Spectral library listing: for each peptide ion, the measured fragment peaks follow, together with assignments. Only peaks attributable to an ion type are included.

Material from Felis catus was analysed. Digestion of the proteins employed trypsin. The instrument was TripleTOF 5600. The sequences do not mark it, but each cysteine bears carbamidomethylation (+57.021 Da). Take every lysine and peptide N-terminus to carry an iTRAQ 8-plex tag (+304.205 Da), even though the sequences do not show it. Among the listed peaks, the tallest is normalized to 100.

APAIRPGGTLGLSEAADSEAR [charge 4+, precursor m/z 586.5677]
(158.091,16) (y1-NH3)
(175.120,54) (y1)
(229.129,15) (y2-NH3)
(246.157,48) (y2)
(305.211,30) (cleaved tag)
(348.254,9) (a1)
(376.249,100) (b1)
(462.229,75) (y4)
(577.256,31) (y5)
(648.290,67) (y6)
(719.331,49) (y7)
(848.367,10) (y8)
(935.414,13) (y9)
(1097.666,9) (a9)
(1107.662,11) (b9-H2O)
(1125.665,19) (b9)
(1238.752,16) (b10)
(1295.776,63) (b11)
(1408.847,16) (b12)
Confidence: secure

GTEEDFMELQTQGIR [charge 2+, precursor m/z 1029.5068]
(175.121,62) (y1)
(288.206,28) (y2)
(362.230,73) (b1)
(456.249,35) (y4-NH3)
(463.283,25) (b2)
(574.326,33) (y5)
(592.325,50) (b3)
(702.381,25) (y6)
(721.358,42) (b4)
(815.471,41) (y7)
(836.388,100) (b5)
(944.492,25) (y8)
(1020.505,23) (p-H2O++)
(1075.547,38) (y9)
(1114.497,22) (b7)
(1222.616,76) (y10)
(1243.555,42) (b8)
(1356.610,20) (b9)
(1466.685,28) (y12)
Confidence: secure